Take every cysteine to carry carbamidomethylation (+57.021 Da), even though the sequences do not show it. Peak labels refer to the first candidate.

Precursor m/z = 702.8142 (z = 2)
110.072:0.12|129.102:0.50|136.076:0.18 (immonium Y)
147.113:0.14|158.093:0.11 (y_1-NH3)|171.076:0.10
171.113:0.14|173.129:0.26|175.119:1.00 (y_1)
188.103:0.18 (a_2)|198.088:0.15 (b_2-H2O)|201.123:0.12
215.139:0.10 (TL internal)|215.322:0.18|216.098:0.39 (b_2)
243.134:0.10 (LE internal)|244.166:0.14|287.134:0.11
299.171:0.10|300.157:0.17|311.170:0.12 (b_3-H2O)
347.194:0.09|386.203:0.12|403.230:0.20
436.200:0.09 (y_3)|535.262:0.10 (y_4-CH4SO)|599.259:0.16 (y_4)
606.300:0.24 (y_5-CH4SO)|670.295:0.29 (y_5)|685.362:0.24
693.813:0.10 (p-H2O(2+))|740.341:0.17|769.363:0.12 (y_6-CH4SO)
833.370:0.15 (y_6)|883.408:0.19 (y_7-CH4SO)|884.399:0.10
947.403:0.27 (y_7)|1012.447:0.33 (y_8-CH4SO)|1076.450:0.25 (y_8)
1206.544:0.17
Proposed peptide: NTLENYAYNM[+15.9949]R (prob. 99%)
Mods: oxidation on M10; Intensity explained: 59%; Bond coverage: 8 of 10; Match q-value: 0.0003; Species: Brachypodium distachyon; Neutral mass: 1403.614 Da; Order not fixed by the main ion series: N1-T2, N9-M10

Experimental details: The specimen is from Brachypodium distachyon. Experimental condition: material: leaf; health: healthy; extract: co-immunoprecipitation eluate, in-gel trypsin digest. Peptides were produced with trypsin as the protease. The measurements were made on Q Exactive HF. Where isotope peaks gave a fragment's charge, it was converted to its singly charged m/z.